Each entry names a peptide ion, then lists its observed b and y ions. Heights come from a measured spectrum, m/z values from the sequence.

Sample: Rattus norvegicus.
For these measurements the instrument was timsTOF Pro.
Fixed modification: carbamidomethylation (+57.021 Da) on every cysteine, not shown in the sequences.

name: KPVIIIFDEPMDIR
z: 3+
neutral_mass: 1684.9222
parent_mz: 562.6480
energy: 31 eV
moz: [288.203, 316.165, 403.230, 438.307, 534.270, 551.392, 631.323, 664.476, 760.366, 811.544, 875.393, 926.571, 1022.461, 1055.614]
relInt: [33, 100, 58, 46, 39, 47, 42, 56, 23, 39, 38, 87, 34, 45]
annotation: ["y2", "y5++", "y3", "b4", "y4", "b5", "y5", "b6", "y6", "b7", "y7", "b8", "y8", "b9"]

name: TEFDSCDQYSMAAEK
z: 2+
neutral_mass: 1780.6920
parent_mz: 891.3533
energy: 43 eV
moz: [231.098, 276.155, 347.193, 418.230, 493.193, 549.270, 580.225, 636.302, 799.365, 855.283, 927.424, 983.341, 1042.451, 1146.404, 1202.482, 1289.514, 1404.541, 1506.551]
relInt: [9, 68, 100, 52, 45, 49, 84, 75, 90, 97, 83, 92, 67, 50, 39, 67, 33, 9]
annotation: ["b2", "y2", "y3", "y4", "b4", "y5", "b5", "y6", "y7", "b7", "y8", "b8", "y9", "b9", "y10", "y11", "y12", "b13"]

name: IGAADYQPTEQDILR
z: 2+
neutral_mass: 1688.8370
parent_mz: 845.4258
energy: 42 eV
moz: [288.203, 313.187, 401.287, 428.214, 591.277, 644.373, 719.336, 773.415, 874.463, 971.516, 1046.479, 1099.574, 1174.537, 1262.638, 1377.664]
relInt: [56, 21, 96, 57, 78, 67, 100, 61, 45, 80, 55, 27, 42, 12, 54]
annotation: ["y2", "b4", "y3", "b5", "b6", "y5", "b7", "y6", "y7", "y8", "b10", "y9", "b11", "y10", "y11"]

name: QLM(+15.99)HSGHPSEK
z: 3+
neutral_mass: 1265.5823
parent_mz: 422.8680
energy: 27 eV
moz: [230.624, 363.187, 371.180, 439.709, 460.240, 654.321, 741.353, 878.411]
relInt: [100, 56, 62, 40, 71, 26, 47, 41]
annotation: ["y4++", "y3", "y7++", "y8++", "y4", "y6", "y7", "y8"]

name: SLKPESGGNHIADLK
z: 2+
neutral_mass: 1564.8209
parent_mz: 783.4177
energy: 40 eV
moz: [260.197, 446.261, 642.346, 1011.522, 1237.617]
relInt: [59, 100, 17, 33, 68]
annotation: ["y2", "y4", "b6", "y10", "y12"]